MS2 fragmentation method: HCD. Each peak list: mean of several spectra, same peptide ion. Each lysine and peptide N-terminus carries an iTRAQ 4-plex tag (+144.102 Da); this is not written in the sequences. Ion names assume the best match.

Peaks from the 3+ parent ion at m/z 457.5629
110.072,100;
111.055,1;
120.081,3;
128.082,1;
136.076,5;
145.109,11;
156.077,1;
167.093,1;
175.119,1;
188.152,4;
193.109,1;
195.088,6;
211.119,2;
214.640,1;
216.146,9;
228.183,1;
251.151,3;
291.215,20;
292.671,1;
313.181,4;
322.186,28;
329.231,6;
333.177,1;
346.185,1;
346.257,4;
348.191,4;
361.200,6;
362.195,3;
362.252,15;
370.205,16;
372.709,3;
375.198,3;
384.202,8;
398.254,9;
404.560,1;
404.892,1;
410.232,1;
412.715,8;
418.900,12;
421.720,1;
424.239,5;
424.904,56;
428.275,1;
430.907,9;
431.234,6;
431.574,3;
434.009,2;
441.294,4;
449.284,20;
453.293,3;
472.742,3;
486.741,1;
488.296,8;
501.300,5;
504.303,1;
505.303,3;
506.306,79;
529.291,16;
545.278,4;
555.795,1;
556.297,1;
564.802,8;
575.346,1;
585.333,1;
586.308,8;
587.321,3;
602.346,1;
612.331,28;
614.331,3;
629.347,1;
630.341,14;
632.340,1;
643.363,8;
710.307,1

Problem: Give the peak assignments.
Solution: y1 291.215, y2 362.252, y3 449.284, y4 506.306, y5 643.363, y5++ 322.186, y6++ 372.709, b1 216.146, b2 329.231, y4-H2O 488.296, y5-H2O++ 313.181, y8-H3PO4++ 472.742, b3-H3PO4 398.254, b4-H3PO4 529.291, b5-H3PO4 630.341, b5-H2O 710.307, b6-H3PO4++ 384.202, b7-H3PO4++ 412.715, a1 188.152, precursor-H3PO4+++ 424.904, int. HG-CO 167.093, int. HG 195.088, H immonium 110.072, intact tag 145.109

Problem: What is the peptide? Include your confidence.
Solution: ALS(ph)MTHGSAK 99%

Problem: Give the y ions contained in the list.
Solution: y1, y2, y3, y4, y5 and y6.

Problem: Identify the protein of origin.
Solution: Sodium-dependent phosphate transporter 2 (Slc20a2, Q80UP8), residues 314 to 323.

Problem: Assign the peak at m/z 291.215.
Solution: At m/z 291.215 the ion is y1, which denotes the last residue (K), charge 1+.

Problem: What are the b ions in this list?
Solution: b1 and b2.